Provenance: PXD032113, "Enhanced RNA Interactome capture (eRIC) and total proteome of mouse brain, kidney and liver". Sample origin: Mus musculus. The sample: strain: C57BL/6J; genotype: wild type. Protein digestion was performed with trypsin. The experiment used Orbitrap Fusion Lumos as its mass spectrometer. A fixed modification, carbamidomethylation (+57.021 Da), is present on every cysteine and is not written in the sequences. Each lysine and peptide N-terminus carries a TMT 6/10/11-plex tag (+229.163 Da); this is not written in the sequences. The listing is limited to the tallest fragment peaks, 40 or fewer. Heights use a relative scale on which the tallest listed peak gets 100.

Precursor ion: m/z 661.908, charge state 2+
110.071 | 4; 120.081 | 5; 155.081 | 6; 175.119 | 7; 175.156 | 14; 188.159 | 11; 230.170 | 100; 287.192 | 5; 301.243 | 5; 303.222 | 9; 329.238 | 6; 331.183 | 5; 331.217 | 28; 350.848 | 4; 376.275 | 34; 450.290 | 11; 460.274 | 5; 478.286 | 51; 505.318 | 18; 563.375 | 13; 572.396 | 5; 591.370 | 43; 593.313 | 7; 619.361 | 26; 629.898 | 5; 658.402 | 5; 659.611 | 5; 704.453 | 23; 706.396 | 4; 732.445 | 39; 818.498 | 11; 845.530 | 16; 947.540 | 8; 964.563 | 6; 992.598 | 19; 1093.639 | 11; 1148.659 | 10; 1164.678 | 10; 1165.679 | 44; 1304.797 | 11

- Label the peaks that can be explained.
    376.275 y1 +K
  505.318 y2 +E
  619.361 y3 +N
  732.445 y4 +L
  845.530 y5 +I
  992.598 y6 +F
  331.217 b1 +T
  478.286 b2 +F
  591.370 b3 +I
  704.453 b4 +L
  818.498 b5 +N
  947.540 b6 +E
  460.274 b2-H2O
  303.222 a1
  450.290 a2
  563.375 a3
  120.081 Imm-F
  230.170 tag ion

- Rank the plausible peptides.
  {"TFILNEK": "99%"}